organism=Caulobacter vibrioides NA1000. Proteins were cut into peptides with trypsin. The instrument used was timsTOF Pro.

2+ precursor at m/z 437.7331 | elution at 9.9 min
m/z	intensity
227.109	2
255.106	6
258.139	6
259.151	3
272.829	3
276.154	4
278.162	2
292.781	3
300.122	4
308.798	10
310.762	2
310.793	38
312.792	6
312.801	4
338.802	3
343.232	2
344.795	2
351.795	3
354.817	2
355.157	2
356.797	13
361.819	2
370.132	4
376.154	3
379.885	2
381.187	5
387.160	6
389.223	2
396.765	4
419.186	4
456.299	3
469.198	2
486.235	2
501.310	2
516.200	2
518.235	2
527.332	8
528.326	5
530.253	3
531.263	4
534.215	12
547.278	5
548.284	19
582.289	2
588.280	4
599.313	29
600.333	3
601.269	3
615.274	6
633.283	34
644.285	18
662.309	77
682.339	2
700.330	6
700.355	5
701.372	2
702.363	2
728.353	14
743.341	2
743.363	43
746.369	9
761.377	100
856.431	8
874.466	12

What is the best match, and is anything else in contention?
IVDRDEK (prob. 0.98)

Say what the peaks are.
m/z 761.377: y6
m/z 662.309: y5
m/z 743.363: y6-H2O
m/z 599.313: b5
m/z 728.353: b6
m/z 387.160: internal-DRD
m/z 381.187: y6++
m/z 547.278: y4
m/z 700.355: a6
m/z 276.154: y2
m/z 530.253: y4-NH3
m/z 516.200: internal-DRDE
m/z 582.289: b5-NH3

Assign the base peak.
The m/z 761.377 peak is y6, meaning the last 6 residues (VDRDEK), charge 1+.

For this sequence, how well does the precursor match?
The theoretical m/z is 437.7351, which gives an error of -4.5 ppm.